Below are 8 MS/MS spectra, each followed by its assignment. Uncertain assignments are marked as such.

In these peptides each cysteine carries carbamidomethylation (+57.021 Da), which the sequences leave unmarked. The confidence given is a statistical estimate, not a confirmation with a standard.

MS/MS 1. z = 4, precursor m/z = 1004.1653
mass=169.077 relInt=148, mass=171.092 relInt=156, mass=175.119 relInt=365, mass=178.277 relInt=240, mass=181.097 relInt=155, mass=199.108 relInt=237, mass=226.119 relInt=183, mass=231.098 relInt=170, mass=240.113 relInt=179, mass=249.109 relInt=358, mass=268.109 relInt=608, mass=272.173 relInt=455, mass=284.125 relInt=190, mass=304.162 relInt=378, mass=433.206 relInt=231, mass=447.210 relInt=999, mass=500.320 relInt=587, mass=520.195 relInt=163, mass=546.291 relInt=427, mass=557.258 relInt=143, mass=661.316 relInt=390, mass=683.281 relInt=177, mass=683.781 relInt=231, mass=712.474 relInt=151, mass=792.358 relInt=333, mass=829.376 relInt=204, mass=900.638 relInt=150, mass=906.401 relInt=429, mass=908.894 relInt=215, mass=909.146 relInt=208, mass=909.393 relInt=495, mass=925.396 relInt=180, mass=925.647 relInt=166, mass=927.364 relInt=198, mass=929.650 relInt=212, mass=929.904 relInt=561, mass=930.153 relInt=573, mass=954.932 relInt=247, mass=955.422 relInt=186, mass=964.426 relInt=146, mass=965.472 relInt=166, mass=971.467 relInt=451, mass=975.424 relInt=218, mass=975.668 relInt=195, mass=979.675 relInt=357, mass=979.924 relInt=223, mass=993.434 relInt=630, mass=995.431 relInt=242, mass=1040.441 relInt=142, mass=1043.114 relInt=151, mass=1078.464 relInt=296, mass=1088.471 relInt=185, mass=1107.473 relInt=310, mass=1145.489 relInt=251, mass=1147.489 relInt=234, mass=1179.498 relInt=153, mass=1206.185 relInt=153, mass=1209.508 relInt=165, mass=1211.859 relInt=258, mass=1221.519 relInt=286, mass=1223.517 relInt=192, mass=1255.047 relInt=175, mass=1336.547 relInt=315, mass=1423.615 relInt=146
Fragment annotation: nothing assigned
Proposed sequence: unknown
Measured neutral mass: 4012.632 Da

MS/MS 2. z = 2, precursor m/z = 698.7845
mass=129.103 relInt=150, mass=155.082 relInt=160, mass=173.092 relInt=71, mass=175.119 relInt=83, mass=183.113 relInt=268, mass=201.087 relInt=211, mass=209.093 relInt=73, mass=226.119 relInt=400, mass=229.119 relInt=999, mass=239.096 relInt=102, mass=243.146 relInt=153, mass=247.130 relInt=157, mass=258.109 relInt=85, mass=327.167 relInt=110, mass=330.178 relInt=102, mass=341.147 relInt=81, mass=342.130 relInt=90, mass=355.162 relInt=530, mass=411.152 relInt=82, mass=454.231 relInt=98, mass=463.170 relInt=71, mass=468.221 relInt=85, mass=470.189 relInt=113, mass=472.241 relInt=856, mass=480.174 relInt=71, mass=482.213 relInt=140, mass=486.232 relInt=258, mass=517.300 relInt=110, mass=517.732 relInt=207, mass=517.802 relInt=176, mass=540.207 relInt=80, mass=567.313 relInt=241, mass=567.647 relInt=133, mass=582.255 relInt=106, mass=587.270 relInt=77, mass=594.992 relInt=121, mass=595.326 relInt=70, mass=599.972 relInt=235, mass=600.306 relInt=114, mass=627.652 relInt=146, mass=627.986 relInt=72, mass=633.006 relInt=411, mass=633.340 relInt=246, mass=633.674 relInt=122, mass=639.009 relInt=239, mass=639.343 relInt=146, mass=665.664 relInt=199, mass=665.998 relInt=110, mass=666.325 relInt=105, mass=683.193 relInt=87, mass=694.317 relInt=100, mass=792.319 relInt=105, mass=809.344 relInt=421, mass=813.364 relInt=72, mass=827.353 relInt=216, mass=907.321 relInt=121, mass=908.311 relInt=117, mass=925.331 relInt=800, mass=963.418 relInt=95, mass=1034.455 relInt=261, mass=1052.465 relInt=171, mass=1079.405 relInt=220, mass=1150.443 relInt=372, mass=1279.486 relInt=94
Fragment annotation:
y2 +EV	247.130
y5 +PGA	472.241
y6 +D	587.270
y8 +PE	813.364
b2 +NK	243.146
b3 +S	330.178
b8	925.331
b8++	463.170
b10 +PG	1079.405
b10++	540.207
b11 +A	1150.443
b12 +E	1279.486
y2-H2O	229.119
y5-H2O	454.231
b2-NH3	226.119
b5-H3PO4	486.232
b8-H3PO4	827.353
b8-H2O	907.321
b8-NH3	908.311
b11-H3PO4	1052.465
int. PG	155.082
int. AE-CO	173.092
int. AE	201.087
int. GAE	258.109
int. DPGA	341.147
int. PED	342.130
int. PGAE	355.162
Proposed sequence: NKSSS[Phospho]PEDPGAEV [likely, 70%]; or NKSS[Phospho]SPEDPGAEV [long shot, 25%]
Measured neutral mass: 1395.554 Da

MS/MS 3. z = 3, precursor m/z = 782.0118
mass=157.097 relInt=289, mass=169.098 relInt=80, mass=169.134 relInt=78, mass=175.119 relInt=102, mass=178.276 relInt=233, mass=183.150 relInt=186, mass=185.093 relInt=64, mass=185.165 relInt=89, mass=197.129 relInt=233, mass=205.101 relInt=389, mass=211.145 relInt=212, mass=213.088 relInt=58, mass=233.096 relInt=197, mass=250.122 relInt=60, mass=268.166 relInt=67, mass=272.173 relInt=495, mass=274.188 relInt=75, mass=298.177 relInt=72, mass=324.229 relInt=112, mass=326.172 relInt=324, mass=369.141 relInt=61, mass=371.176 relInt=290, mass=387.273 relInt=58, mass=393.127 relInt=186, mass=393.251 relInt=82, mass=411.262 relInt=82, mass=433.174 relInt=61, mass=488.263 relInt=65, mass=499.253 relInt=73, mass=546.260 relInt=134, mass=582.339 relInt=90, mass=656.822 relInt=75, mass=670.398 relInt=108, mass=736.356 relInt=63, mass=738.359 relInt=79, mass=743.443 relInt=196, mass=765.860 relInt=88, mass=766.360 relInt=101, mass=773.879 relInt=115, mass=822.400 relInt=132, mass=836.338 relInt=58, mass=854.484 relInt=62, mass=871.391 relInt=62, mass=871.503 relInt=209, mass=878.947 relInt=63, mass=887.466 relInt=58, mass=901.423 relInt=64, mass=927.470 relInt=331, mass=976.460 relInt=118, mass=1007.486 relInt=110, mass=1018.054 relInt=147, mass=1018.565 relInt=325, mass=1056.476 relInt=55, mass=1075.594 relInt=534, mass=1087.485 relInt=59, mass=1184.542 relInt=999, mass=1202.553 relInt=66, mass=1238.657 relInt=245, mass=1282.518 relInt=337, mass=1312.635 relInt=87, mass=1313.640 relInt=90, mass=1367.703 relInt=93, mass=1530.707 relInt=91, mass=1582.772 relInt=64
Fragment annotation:
y1 +R	175.119
y2 +P	272.173
y6	836.338
y10	1282.518
y14++	871.391
y16++ +PL	976.460
y17++ +C	1056.476
b2 +TM	233.096
b3 +C	393.127
y4-H3PO4	488.263
y6-H3PO4	738.359
y7-H3PO4	901.423
y9-H3PO4	1087.485
y10-H3PO4	1184.542
y11-H3PO4	1312.635
y11-H3PO4++	656.822
y13-H3PO4	1530.707
y13-H3PO4++	765.860
y14-H3PO4++	822.400
y15-H3PO4++	878.947
y16-H3PO4++	927.470
y17-H3PO4++	1007.486
a2	205.101
int. PL-CO	183.150
int. PL	211.145
int. PLL	324.229
int. CPL	371.176
int. PLLS	411.262
int. PLLSMK	670.398
y13-H3PO4++ isotope	766.360
y11-H3PO4 isotope	1313.640
Proposed sequence: TMCPLLSMKPGEYSYFS[Phospho]PR [very likely, 95%]
Bond coverage: 7 of 18
Measured neutral mass: 2343.014 Da

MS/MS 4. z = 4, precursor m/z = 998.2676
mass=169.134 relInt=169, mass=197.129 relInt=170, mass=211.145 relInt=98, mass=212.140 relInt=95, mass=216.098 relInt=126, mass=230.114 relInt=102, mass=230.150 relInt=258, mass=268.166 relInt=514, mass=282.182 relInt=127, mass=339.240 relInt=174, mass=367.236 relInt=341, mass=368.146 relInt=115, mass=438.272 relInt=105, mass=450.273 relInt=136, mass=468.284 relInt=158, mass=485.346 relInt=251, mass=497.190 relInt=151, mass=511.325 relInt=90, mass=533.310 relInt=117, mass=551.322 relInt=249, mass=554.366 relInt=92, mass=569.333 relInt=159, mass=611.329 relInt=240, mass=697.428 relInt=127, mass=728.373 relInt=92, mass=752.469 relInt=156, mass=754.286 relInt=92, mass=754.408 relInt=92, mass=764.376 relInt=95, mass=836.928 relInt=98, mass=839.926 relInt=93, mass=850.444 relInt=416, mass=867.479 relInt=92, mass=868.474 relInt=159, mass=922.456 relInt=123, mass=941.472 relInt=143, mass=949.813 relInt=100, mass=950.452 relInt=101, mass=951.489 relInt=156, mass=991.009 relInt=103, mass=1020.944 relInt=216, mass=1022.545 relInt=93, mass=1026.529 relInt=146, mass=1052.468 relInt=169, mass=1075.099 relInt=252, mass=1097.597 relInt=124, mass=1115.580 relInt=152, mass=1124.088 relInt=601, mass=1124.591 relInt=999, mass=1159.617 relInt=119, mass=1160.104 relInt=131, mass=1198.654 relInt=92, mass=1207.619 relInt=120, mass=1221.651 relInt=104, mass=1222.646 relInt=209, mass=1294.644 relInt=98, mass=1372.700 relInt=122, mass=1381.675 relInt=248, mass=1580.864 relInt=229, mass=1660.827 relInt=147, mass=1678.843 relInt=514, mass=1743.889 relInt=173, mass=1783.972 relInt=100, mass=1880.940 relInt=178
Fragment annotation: nothing assigned
Proposed sequence: no reliable match
Measured neutral mass: 3989.041 Da

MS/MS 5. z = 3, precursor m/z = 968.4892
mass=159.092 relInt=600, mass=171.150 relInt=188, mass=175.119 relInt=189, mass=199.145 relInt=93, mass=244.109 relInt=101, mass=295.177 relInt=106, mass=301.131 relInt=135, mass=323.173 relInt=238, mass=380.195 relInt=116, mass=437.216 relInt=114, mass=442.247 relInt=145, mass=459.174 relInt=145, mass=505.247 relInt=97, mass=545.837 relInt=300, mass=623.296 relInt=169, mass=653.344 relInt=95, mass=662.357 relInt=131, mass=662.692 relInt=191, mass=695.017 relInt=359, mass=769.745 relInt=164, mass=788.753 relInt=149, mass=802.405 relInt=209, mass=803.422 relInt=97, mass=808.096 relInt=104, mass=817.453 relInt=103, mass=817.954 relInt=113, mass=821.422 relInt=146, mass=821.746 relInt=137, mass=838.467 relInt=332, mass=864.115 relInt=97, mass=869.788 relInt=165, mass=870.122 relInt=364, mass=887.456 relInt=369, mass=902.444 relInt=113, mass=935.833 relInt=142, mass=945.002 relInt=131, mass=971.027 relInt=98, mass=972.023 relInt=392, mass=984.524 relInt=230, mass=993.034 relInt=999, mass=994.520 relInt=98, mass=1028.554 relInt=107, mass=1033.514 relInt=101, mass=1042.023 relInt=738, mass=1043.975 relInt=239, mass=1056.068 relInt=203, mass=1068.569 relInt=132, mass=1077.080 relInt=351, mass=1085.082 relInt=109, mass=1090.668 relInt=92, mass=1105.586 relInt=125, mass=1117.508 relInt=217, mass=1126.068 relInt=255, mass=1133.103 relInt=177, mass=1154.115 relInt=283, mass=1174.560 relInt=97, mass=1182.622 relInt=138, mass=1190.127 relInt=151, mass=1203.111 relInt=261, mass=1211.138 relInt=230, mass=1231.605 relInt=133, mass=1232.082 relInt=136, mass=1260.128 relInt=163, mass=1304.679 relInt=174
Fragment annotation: nothing assigned
Proposed sequence: unassigned
Measured neutral mass: 2902.446 Da

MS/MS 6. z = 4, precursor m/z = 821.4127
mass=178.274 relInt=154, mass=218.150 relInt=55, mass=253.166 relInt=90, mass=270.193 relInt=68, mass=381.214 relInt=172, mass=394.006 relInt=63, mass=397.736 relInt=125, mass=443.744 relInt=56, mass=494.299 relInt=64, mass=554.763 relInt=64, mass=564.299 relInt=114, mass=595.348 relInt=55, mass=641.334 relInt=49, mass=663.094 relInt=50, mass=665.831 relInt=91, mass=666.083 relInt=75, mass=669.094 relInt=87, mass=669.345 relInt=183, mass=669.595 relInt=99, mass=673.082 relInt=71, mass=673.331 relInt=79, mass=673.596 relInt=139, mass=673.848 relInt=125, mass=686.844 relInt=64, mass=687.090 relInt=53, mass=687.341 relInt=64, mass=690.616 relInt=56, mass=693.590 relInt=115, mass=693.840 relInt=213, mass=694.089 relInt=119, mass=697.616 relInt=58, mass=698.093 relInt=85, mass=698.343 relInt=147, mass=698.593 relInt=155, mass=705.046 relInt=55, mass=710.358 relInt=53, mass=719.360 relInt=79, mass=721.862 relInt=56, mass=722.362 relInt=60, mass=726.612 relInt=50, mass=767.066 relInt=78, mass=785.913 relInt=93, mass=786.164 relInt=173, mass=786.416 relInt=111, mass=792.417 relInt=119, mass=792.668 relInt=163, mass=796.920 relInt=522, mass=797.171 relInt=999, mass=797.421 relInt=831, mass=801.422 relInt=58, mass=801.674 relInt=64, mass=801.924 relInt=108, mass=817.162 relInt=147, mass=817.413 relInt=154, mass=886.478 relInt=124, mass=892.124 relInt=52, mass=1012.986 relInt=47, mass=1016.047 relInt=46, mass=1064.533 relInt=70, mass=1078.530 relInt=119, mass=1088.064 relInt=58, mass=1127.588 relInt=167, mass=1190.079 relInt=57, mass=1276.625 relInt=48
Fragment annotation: nothing assigned
Proposed sequence: no reliable match
Measured neutral mass: 3281.622 Da

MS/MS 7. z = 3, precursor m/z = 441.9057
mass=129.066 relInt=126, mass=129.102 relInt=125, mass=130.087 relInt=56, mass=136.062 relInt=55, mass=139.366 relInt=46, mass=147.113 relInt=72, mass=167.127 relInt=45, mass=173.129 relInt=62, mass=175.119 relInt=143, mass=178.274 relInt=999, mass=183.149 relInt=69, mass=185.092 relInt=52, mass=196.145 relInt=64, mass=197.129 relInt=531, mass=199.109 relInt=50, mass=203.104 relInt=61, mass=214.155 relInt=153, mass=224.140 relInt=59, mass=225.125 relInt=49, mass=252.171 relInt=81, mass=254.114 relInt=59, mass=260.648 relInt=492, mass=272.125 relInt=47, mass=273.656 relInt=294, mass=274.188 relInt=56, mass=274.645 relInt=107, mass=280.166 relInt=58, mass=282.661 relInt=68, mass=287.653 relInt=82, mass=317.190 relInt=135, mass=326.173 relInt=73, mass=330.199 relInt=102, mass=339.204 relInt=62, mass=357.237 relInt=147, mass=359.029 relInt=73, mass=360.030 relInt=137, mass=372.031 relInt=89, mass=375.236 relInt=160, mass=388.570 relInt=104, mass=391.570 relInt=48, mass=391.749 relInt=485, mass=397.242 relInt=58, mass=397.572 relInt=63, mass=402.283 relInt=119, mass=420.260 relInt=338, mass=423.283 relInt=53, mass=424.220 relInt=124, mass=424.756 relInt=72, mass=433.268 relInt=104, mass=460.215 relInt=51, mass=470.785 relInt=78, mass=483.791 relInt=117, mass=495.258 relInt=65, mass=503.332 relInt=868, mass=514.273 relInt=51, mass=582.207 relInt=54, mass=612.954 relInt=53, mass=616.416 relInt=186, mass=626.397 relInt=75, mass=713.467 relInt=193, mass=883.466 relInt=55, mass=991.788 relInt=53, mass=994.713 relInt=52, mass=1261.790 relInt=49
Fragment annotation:
y1 +K	147.113
y3 +VR	402.283
y4 +T	503.332
y4++	252.171
y5 +I	616.416
y6 +P	713.467
y6++	357.237
y1-H2O	129.102
y1-NH3	130.087
y7-H3PO4++	391.749
b2-H2O	224.140
b2-NH3	225.125
b3-NH3	326.173
a2	214.155
Proposed sequence: QITTS[Phospho]PITVRK [near certain, 98%]
Bond coverage: 5 of 10
Measured neutral mass: 1322.695 Da

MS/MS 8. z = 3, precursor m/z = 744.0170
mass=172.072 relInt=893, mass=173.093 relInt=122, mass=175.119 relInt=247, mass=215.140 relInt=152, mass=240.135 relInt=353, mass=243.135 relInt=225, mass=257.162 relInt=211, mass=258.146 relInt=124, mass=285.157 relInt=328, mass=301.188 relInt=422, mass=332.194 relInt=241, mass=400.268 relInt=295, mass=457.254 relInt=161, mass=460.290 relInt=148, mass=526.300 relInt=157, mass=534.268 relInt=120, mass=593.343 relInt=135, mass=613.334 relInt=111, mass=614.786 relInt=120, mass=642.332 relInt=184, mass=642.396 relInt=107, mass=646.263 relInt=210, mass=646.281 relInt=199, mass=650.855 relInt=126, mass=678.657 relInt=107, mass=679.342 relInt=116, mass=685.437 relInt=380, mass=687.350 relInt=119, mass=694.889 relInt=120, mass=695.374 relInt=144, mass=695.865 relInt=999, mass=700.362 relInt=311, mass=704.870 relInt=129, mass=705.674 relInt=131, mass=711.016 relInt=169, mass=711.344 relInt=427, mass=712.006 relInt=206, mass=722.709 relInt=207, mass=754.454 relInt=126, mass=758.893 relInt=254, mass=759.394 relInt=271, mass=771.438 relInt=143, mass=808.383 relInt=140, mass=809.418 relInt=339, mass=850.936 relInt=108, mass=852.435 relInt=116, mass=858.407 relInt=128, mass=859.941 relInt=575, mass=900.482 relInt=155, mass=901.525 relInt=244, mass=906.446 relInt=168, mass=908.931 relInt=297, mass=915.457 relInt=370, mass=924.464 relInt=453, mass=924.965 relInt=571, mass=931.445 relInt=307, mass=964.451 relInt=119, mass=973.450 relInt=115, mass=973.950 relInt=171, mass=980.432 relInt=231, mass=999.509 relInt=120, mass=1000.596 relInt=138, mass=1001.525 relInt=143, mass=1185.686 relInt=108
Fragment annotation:
y3 +GQK	332.194
y4 +K	460.290
y6 +PK	685.437
y7 +S[Phospho]	852.435
y8 +F	999.509
y11++ +GQV	642.332
y15++	858.407
y16++ +T	908.931
y17++ +E	973.450
b2 +GN	172.072
b3 +I	285.157
y2-NH3	258.146
y7-H3PO4	754.454
y8-H3PO4	901.525
y9-H3PO4	1000.596
y11-H3PO4	1185.686
y11-H3PO4++	593.343
y12-H3PO4++	650.855
y14-H3PO4++	758.893
y15-H3PO4++	809.418
y16-H3PO4++	859.941
y17-H3PO4++	924.464
y17-H2O++	964.451
a3	257.162
int. IE-CO	215.140
int. IE	243.135
y14-H3PO4++ isotope	759.394
y17-H3PO4++ isotope	924.965
y17++ isotope	973.950
Proposed sequence: GNIETTSEDGQVFS[Phospho]PKKGQK [near certain, 99%]
Bond coverage: 10 of 19
Measured neutral mass: 2229.029 Da

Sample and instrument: Organisms in this study: Saccharomyces cerevisiae and Homo sapiens. The instrument in this experiment was Orbitrap Fusion Lumos.